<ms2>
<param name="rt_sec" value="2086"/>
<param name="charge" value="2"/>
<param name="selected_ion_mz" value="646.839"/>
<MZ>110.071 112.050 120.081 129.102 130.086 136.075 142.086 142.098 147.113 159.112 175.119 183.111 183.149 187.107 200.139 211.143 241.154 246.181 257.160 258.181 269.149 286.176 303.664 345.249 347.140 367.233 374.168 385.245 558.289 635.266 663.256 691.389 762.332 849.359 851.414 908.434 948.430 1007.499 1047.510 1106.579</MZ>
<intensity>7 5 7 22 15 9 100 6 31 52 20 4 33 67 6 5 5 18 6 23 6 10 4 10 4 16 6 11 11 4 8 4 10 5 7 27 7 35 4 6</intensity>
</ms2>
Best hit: K[Carboxymethyl]VVGC[Carbamidomethyl]SC[Carbamidomethyl]VVVK 75%
Neutral mass: 1291.663 Da
Interpreted peaks: 129.102 (y1-H2O), 130.086 (y1-NH3), 147.113 (y1), 159.112 (a1), 246.181 (y2), 258.181 (a2), 269.149 (b2-NH3), 286.176 (b2), 345.249 (y3), 347.140 (internal SC[Carbamidomethyl]V), 367.233 (b3-H2O), 385.245 (b3), 691.389 (y6), 849.359 (b7), 851.414 (y7), 908.434 (y8), 948.430 (b8), 1007.499 (y9), 1047.510 (b9), 1106.579 (y10)

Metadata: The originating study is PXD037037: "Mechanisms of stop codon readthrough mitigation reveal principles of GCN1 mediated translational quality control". Species listed for the study: Caenorhabditis elegans and Homo sapiens. Cleavage enzyme: trypsin. Setup: Q Exactive HF, HCD.